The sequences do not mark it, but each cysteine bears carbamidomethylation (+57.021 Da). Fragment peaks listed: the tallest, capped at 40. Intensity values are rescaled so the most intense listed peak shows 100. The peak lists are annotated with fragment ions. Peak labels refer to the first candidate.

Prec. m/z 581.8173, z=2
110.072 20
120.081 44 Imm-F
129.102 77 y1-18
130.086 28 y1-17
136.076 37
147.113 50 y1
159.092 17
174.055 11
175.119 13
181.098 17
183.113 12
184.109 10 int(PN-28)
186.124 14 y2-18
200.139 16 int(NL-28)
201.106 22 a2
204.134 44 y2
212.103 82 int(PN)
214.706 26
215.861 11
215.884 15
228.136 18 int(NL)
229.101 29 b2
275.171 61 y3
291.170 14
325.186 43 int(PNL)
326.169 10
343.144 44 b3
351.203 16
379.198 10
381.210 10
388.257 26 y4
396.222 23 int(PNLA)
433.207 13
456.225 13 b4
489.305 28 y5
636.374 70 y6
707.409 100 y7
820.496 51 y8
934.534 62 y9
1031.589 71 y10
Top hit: MPNLAFTIAGK
Certainty: near certain
Modified residues: none
Formula: C53H87N13O14S
Monoisotopic mass: 1161.6216 Da
Precursor mass error: -1.3 ppm
Intensity explained: 80%
Protein's organism: Brachypodium distachyon
Neutral mass: 1161.620 Da

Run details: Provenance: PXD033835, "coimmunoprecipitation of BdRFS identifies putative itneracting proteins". Species of origin: Brachypodium distachyon. Recorded for this sample: material: leaf; health: healthy; extract: co-immunoprecipitation eluate, in-gel trypsin digest. Proteolytic enzyme: trypsin. Mass spectrometer used: Q Exactive HF. Charge deconvolution was applied to those fragments whose charge was readable.